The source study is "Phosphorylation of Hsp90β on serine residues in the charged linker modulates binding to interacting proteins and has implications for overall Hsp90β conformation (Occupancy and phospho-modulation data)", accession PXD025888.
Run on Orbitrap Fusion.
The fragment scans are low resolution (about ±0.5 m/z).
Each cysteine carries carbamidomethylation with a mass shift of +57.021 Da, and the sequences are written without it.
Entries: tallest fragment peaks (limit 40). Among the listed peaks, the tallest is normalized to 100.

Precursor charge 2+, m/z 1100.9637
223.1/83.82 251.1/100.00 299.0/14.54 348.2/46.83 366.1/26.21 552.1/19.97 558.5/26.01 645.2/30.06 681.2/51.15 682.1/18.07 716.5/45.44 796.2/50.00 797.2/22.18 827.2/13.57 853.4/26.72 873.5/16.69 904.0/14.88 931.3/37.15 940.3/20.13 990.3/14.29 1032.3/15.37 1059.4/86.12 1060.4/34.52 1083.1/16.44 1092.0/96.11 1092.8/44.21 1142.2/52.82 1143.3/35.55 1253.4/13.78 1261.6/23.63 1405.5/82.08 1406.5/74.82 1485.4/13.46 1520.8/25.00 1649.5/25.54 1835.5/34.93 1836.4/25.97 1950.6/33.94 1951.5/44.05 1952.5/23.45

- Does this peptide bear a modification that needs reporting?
  Yes. The peptide carries the following: a heavy SILAC label on R22.

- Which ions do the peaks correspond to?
  y3 299.0; y6 558.5; y7 645.2; y8 716.5; y10 931.3; y11 1059.4; y13 1261.6; y15 1405.5; y16 1520.8; y17 1649.5; y19 1835.5; y20 1950.6; y21²⁺ 1032.3; b2 251.1; b3 366.1; b5 552.1; b6 681.2; b7 796.2; b8 853.4; b9 940.3; b11 1142.2; b14 1485.4; y9-NH3 827.2; b3-H2O 348.2; b12-NH3 1253.4; a2 223.1; p-H2O²⁺ 1092.0; b6 isotope 682.1; b7 isotope 797.2; y11 isotope 1060.4; b11 isotope 1143.3; y15 isotope 1406.5; y19 isotope 1836.4; y20 isotope 1951.5

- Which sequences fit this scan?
    HLDGEEDGSSDQSQASGTTGGR(+10) [99%]